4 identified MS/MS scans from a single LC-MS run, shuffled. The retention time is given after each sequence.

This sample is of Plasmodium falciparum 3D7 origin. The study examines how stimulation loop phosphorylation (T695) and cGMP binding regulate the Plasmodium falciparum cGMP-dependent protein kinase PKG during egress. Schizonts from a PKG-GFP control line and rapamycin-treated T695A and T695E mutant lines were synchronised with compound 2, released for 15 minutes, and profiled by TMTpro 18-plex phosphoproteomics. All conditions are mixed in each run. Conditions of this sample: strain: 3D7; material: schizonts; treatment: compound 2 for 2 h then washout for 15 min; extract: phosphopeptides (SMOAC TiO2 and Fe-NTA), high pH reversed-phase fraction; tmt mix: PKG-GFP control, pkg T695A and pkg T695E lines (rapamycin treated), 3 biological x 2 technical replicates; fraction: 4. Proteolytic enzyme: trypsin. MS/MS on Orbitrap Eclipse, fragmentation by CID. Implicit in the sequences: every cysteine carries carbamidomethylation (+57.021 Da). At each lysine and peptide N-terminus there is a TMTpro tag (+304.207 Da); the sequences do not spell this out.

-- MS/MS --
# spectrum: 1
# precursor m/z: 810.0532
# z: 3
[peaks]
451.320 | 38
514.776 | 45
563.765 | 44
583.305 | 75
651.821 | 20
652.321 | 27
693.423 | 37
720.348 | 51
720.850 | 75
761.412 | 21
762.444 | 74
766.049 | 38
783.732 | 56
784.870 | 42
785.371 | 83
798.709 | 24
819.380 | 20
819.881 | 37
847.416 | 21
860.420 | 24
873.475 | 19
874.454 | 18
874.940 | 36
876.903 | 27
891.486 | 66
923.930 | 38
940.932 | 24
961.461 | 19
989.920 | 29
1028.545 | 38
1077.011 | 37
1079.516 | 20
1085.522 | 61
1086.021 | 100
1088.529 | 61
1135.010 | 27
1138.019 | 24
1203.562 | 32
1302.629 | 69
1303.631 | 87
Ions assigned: y1 at 451.320, y3 at 693.423, y4 at 860.420, y6^2 at 563.765, b2 at 583.305, b4 at 847.416, b5 at 961.461, b7 at 1203.562, b8 at 1302.629, b9^2 at 720.348, b10^2 at 784.870, y4-H3PO4 at 762.444, y5-H3PO4 at 891.486, y6-H3PO4 at 1028.545, y6-H3PO4^2 at 514.776, b11-H3PO4^2 at 819.380, b9^2 M+1 at 720.850, b11-H3PO4^2 M+1 at 819.881, b8 M+1 at 1303.631
Suggested sequence: YDYTNQNVHES[Phospho]NQK (prob. 99%)
tR = 45.8 min

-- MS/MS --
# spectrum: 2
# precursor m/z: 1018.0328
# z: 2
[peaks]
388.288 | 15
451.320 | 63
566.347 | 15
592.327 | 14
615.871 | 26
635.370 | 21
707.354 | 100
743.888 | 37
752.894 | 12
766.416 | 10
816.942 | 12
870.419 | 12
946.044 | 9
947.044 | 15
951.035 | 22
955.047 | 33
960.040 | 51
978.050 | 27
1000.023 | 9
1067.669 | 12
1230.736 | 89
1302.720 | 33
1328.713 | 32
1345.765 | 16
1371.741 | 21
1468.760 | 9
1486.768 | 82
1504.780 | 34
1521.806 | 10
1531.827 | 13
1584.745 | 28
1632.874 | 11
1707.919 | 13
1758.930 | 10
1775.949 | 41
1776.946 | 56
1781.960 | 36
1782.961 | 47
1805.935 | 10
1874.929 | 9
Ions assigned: y1 at 451.320, y2 at 566.347, y5 at 1328.713, b3 at 592.327, b4 at 707.354, b5 at 870.419, b6 at 1302.720, b8 at 1584.745, y3-H3PO4 at 635.370, y4-H3PO4 at 1067.669, y5-H3PO4 at 1230.736, y5-H3PO4^2 at 615.871, y6-H3PO4 at 1345.765, y8-H3PO4 at 1531.827, y8-H3PO4^2 at 766.416, b7-H3PO4 at 1371.741, b8-H3PO4 at 1486.768, b8-H3PO4^2 at 743.888
Suggested sequence: TGEDYKS[Phospho]DK (prob. 99%)
tR = 48.3 min

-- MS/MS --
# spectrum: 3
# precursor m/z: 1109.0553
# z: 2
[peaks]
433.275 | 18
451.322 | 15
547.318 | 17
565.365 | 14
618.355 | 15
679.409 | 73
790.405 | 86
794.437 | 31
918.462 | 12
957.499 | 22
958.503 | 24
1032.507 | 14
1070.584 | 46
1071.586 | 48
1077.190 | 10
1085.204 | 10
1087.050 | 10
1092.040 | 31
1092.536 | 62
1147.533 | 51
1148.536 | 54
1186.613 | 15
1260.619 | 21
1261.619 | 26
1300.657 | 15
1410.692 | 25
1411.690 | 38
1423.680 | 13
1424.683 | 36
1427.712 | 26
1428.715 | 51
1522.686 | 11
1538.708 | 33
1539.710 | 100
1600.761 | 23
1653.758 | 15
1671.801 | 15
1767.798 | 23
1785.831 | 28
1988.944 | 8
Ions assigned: y1 at 451.322, y2 at 565.365, y3 at 679.409, y4 at 794.437, y5 at 957.499, y6 at 1070.584, y9 at 1427.712, b1 at 433.275, b2 at 547.318, b3 at 618.355, b5 at 790.405, b6 at 918.462, b7 at 1032.507, b8 at 1147.533, b9 at 1260.619, b10 at 1423.680, b11 at 1538.708, y9-NH3 at 1410.692, y5 M+1 at 958.503, y6 M+1 at 1071.586, b8 M+1 at 1148.536, b9 M+1 at 1261.619, y9-NH3 M+1 at 1411.690
Suggested sequence: QNAGDQNDLYDNNK (prob. 99%)
tR = 46.1 min

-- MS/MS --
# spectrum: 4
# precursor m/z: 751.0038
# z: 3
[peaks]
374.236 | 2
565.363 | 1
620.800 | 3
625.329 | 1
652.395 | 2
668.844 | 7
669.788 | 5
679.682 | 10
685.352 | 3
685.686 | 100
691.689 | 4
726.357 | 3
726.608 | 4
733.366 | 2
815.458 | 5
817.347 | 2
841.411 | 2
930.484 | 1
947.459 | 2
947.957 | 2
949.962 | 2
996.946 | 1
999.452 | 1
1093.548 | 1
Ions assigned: y2 at 565.363, y3 at 652.395, y4 at 815.458, y5 at 930.484, y6 at 1093.548, y7^2 at 625.329, y8^2 at 668.844, y9^2 at 733.366, y11-H3PO4^2 at 841.411, b4-H3PO4 at 817.347, b8-H3PO4^2 at 669.788
Suggested sequence: S[Phospho]FS[Phospho]ESRYDYSNK (prob. 98%)
tR = 73.0 min